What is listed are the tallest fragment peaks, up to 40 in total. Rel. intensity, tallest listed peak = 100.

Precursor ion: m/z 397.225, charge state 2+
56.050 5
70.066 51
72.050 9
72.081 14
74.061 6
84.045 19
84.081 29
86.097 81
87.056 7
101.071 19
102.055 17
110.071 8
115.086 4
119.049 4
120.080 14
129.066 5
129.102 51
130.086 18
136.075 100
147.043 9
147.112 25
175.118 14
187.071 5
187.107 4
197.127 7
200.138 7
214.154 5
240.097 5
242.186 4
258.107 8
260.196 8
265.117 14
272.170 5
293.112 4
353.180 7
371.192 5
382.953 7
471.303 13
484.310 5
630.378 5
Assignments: [(147.11, "y1 +K"), (260.20, "y2 +I"), (630.38, "y6"), (129.10, "y1-H2O"), (130.09, "y1-NH3"), (242.19, "y2-H2O"), (484.31, "y4-H2O"), (240.10, "internal-GAE-H2O"), (258.11, "internal-GAE"), (371.19, "internal-GAEL"), (84.05, "immonium E-H2O"), (84.08, "immonium K-NH3"), (86.10, "immonium L/I"), (102.06, "immonium E"), (136.08, "immonium Y")]
Proposed sequence: YGAELIK
Confidence: highly likely, 85%
Alternative assignments: nothing close
Modified residues: none
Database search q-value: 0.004
Protein match: Thiamine thiazole synthase (thi4, A0A0K2G8T3)
Position in protein: 254-260
Protein's organism: Nitrospira moscoviensis
Neutral mass: 792.435 Da

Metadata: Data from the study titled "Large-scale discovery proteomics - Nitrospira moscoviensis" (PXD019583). This one is from Nitrospira moscoviensis. Experimental condition: run type: fraction series; strain: M-1; genome: NZ_CP011801.1; material: cells; medium: NOB mineral salts medium with nitrite; setting: membrane bioreactor, steady state; extract: soluble protein fraction, high pH reversed-phase fractionated; fraction: high pH fraction 3. The peptides result from digestion with trypsin. Mass spectrometer used: Q Exactive.